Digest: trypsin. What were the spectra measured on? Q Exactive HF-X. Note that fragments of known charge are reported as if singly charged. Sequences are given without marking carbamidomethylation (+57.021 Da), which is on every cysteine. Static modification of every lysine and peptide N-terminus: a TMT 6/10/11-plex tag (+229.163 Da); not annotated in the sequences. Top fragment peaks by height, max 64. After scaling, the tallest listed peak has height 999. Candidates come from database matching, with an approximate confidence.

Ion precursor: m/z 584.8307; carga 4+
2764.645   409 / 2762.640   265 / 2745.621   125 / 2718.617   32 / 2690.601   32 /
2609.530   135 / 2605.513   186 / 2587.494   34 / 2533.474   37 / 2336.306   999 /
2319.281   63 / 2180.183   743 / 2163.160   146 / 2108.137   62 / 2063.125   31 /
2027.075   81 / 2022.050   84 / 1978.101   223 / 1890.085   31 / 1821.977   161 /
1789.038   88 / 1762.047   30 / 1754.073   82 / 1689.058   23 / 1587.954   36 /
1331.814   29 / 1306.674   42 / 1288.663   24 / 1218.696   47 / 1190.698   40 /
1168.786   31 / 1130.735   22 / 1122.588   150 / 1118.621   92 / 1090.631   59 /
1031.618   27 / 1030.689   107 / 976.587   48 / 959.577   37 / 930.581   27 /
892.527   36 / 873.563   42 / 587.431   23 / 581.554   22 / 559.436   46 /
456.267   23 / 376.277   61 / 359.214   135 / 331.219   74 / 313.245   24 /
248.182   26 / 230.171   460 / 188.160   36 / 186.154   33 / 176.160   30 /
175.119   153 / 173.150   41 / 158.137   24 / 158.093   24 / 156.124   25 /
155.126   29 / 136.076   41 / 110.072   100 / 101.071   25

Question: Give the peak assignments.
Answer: 175.119 is y1 +R, 892.527 is y5, 1118.621 is y7 +PE, 1978.101 is y12, 359.214 is b1 +E, 456.267 is b2 +P, 976.587 is b4 +YK, 1090.631 is b5 +N, 1218.696 is b6 +Q, 2063.125 is b11, 158.093 is y1-NH3, 331.219 is a1, 1190.698 is a6, 2336.306 is precursor, 101.071 is immonium Q, 136.076 is immonium Y, 230.171 is tag ion

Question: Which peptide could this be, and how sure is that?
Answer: EPYKNQPEKTCVR (0.99)